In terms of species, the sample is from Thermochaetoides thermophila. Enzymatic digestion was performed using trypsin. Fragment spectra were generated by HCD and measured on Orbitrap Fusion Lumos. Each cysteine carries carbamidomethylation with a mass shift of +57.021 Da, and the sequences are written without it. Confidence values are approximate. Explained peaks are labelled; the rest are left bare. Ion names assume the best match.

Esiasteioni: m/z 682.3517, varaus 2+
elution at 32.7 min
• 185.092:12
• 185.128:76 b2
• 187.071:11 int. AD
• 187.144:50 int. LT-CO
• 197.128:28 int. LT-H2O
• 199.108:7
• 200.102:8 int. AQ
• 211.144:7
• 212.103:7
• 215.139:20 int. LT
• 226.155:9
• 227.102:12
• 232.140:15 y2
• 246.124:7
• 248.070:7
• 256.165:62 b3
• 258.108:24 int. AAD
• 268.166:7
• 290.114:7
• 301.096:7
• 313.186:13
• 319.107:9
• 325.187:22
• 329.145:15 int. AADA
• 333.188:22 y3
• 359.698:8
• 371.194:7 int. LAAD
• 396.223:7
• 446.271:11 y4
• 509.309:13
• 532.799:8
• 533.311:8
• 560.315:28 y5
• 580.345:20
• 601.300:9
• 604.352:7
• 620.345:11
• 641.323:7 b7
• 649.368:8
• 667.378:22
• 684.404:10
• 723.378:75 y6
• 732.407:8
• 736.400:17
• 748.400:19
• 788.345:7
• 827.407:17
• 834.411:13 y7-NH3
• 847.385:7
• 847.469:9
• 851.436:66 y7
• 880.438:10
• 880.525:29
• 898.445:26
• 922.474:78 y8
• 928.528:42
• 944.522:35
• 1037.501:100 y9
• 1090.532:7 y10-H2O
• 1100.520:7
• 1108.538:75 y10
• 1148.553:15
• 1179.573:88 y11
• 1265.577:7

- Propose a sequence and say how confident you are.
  {"ALAADAQYNLTGR": 0.99}

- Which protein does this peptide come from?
  RNA recognition motif-containing protein (CTHT_0044440, G0S940, Chaetomium thermophilum), residues 158 to 170.

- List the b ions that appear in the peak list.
  b2, b3 and b7.

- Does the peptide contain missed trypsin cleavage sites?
  It has none.

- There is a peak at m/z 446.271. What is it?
  m/z 446.271 corresponds to y4, i.e. the last 4 residues (LTGR), charge 1+.